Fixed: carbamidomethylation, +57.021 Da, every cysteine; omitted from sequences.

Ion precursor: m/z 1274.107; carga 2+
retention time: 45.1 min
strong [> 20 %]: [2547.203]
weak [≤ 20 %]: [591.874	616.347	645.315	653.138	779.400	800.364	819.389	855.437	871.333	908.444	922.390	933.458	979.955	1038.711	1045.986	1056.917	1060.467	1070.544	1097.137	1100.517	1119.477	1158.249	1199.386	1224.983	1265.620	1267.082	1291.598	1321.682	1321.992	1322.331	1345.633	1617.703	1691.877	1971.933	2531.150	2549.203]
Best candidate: YAEVLNELGNTSDAYQYVDQVR (probable)
Molecular formula: C111H167N29O40
Backbone bonds with an ion: 6 of 21
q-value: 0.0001
Protein match: RagB/SusD domain protein (Fjoh_2021, A5FIB2)
Protein's organism: Flavobacterium johnsoniae
Neutral mass: 2546.199 Da
Stretches of unproven order: Y1-L5, N6-E7, L8-S12, D13-A14, Y15-Q16, V18-R22
Annotation:
616.347,y5
779.400,y6
819.389,b7
1070.544,y8
1265.620,precursor-17^2+
1291.598,b12
1971.933,y17
2547.203,precursor

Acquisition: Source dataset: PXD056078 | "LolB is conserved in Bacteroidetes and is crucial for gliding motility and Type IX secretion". Sample: Flavobacterium johnsoniae. Proteins were digested with trypsin. Spectra were acquired on timsTOF Pro.